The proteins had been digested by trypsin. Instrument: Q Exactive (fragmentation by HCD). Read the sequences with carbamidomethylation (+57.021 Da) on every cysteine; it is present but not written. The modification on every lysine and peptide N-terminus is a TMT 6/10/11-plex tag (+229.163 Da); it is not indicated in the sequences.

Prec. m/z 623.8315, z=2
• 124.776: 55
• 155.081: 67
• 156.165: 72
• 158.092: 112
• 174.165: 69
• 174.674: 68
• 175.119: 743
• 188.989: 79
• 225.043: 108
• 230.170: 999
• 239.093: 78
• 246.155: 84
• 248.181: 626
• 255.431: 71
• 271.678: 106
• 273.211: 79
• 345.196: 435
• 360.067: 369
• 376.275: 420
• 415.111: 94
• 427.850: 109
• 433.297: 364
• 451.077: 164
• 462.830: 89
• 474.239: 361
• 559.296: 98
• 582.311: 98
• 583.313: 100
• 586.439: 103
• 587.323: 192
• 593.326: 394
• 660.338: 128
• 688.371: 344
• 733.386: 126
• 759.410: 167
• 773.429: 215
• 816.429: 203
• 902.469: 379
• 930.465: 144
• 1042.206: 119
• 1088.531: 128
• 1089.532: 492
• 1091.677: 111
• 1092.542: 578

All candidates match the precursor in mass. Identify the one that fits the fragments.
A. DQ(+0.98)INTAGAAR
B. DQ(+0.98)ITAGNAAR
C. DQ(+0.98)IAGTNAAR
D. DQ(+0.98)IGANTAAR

Choice B, DQ(+0.98)ITAGNAAR.

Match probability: 0.99
Peak labels:
y1	175.119
y2	246.155
y6	559.296
y7	660.338
y8	773.429
y9	902.469
b1	345.196
b2	474.239
b3	587.323
b4	688.371
b5	759.410
b6	816.429
b7	930.465
y1-NH3	158.092
intact tag	230.170